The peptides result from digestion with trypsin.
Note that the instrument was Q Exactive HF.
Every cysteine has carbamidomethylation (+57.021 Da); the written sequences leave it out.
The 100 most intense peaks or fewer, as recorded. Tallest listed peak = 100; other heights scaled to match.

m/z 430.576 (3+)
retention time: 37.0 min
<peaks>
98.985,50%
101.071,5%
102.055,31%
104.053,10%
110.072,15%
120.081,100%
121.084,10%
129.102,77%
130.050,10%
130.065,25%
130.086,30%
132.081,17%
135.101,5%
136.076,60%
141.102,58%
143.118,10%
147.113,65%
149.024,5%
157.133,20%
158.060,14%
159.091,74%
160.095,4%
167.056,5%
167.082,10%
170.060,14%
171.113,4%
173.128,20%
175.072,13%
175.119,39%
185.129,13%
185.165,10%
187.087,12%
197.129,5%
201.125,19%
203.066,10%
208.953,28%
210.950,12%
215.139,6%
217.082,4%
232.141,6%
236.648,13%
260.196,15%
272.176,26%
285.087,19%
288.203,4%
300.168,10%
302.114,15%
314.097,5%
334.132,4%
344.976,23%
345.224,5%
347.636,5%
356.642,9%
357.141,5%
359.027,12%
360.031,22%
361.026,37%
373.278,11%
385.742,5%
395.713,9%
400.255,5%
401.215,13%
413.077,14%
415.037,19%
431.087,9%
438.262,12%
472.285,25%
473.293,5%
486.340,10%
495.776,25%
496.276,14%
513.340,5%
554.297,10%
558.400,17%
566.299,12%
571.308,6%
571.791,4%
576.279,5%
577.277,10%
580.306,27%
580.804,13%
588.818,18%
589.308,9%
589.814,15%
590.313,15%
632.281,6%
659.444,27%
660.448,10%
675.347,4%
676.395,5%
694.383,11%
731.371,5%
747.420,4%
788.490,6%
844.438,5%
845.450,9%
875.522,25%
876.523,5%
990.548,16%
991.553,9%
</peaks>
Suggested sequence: IWDSETGKLLK
How sure: 0.99
Modified residues: none | Calculated monoisotopic mass: 1288.7027 Da | Explained intensity: 35% | Neutral mass: 1288.706 Da
Ions assigned: 129.102 [y1-H2O] | 159.091 [W immonium] | 147.113 [y1] | 102.055 [E immonium] | 130.086 [y1-NH3] | 580.306 [y10-NH3^2+] | 659.444 [y6] | 272.176 [a2] | 495.776 [y9^2+] | 875.522 [y8] | 588.818 [y10^2+] | 558.400 [y5] | 990.548 [y9] | 260.196 [y2] | 496.276 [y9^2+ 13C] | 580.804 [y10-NH3^2+ 13C] | 438.262 [y8^2+] | 373.278 [y3] | 660.448 [y6 13C] | 300.168 [b2] | 991.553 [y9 13C] | 788.490 [y7] | 400.255 [int TGKL] | 876.523 [y8 13C] | 385.742 [y7-H2O^2+] | 160.095 [W immonium 13C]